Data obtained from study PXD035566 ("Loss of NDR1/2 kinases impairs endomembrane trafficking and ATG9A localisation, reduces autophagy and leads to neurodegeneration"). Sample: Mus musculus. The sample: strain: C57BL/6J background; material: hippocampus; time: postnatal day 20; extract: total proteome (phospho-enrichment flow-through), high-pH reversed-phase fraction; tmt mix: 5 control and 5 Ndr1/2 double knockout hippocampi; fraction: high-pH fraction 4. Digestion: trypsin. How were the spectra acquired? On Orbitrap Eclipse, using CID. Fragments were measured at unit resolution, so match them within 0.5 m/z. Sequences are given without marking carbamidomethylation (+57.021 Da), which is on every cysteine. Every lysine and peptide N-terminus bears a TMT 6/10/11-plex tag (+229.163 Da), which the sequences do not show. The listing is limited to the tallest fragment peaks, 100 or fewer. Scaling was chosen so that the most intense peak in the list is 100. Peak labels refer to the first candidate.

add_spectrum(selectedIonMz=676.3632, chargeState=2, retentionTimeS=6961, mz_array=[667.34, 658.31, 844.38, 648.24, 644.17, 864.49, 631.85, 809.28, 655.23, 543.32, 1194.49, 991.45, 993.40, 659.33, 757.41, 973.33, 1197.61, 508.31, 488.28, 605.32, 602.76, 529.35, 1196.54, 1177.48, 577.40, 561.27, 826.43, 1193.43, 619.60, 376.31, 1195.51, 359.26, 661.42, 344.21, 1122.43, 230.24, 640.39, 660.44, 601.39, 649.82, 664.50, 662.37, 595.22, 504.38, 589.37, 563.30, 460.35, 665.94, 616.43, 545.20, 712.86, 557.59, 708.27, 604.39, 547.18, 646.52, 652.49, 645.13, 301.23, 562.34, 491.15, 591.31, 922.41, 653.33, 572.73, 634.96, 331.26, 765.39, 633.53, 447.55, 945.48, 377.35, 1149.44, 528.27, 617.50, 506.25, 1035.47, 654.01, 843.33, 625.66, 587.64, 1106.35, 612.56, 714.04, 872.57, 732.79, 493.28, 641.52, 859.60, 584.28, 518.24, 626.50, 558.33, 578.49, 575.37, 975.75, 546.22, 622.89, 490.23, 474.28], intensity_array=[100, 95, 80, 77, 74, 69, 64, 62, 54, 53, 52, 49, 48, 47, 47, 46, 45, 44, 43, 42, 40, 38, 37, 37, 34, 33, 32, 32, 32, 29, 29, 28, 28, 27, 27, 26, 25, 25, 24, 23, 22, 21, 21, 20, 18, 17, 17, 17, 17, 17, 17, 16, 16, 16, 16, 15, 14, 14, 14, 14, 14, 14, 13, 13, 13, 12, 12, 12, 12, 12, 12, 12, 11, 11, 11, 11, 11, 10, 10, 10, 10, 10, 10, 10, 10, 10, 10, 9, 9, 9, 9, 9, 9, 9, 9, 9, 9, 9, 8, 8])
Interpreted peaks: a1 = 331.26 | b1 = 359.26 | b2 = 488.28 | y3-H2O = 490.23 | y3-NH3 = 491.15 | y3 = 508.31 | b3-NH3 = 528.27 | b3 = 545.20 | y4 = 595.22 | b4 = 644.17 | b4 M+1 = 645.13 | parent-H2O++ = 667.34 | y5 = 708.27 | b5 = 757.41 | b6 = 844.38 | y7 = 864.49 | b7 = 991.45 | y8 = 993.40 | b8 = 1177.48
Best hit: EQ(deam)GVLSFWR
Certainty: confident
Lower-ranked matches: none
Modifications: deamidation on Q2; Formula: C60[13C]4H95N14[15N]O17; Theoretical neutral mass: 1350.7135 Da; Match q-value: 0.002; Protein: ADP/ATP translocase 2 (Slc25a5, P51881); Location: 64-72; Taxon: Mus musculus; Neutral mass: 1350.712 Da; Order not shown by the fragments: none